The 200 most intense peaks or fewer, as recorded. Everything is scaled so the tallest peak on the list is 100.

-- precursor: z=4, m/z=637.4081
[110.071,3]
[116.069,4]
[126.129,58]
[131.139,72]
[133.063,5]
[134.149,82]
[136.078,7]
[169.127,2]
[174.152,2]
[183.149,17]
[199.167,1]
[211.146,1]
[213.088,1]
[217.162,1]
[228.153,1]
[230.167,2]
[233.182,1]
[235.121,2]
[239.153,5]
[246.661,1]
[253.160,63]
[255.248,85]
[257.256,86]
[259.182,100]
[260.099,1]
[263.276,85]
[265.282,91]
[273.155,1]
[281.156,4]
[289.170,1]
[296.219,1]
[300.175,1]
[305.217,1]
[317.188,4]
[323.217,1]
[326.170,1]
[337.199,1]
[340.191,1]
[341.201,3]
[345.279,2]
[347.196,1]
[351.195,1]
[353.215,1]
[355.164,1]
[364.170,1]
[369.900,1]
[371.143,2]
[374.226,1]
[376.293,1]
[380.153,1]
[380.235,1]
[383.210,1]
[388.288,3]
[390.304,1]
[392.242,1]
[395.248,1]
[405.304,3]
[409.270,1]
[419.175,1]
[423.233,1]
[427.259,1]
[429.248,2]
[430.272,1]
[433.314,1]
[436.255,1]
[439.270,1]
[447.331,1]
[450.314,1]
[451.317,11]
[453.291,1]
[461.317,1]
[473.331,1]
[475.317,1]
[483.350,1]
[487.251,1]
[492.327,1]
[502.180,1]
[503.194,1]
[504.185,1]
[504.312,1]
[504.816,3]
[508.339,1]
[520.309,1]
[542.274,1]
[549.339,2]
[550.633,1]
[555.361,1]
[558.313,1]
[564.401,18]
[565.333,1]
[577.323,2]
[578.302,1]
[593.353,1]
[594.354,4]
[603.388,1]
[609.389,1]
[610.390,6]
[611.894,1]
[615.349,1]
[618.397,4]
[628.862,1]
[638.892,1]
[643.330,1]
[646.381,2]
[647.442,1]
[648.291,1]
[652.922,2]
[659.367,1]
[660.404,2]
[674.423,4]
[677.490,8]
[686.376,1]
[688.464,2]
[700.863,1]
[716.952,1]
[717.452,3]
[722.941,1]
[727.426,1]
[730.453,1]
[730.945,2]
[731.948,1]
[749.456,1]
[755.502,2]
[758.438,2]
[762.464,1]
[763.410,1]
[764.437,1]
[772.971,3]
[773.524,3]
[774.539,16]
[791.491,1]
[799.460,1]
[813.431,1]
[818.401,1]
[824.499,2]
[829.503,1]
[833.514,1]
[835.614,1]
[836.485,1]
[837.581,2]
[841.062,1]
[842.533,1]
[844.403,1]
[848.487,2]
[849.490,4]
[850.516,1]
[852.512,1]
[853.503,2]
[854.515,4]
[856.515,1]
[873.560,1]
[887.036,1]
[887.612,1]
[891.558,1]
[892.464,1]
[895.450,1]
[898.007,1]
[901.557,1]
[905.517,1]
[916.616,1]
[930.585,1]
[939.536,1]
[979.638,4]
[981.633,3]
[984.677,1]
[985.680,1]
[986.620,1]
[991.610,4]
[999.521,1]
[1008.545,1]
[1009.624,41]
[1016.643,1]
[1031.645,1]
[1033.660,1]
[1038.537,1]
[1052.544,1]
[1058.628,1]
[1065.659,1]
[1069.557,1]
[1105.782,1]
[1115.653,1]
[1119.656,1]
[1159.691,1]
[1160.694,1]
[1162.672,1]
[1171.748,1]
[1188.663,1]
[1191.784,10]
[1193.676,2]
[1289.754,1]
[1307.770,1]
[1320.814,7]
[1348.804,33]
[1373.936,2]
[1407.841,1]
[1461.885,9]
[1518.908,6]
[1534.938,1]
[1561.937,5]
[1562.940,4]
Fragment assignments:
y1 451.317
y2 564.401
y3 677.490
y4 774.539
y5 887.612
y6 984.677
b1 392.242
b2 520.309
b3 577.323
b4 1009.624
b6^2 610.390
b7 1348.804
b8 1461.885
b11^2 887.036
b4-18 991.610
b8-17^2 722.941
b9-18^2 772.971
a4 981.633
a7 1320.814
reporter ion 126.129
reporter ion 131.139
reporter ion 134.149
y6 iso1 985.680
Proposed sequence: [+304.2071]-SQGK[+304.2071]PIELTPLPLLK[+304.2071]
Certainty: confident
Modifications: a TMTpro tag on the N-terminus, a TMTpro tag on K4 and a TMTpro tag on K15
Elemental formula: C100[13C]21H207N21[15N]6O30
Precursor error: +0.2 ppm
Bond coverage: 13 of 14
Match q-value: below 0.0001
From protein: Serine/threonine-protein phosphatase 2A 56 kDa regulatory subunit (Ppp2r5e, G3H4Y5)
Position in protein: 38-52
Taxon: Cricetulus griseus

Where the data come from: The sample comes from Cricetulus griseus. The protease here was trypsin. MS instrument: timsTOF Pro.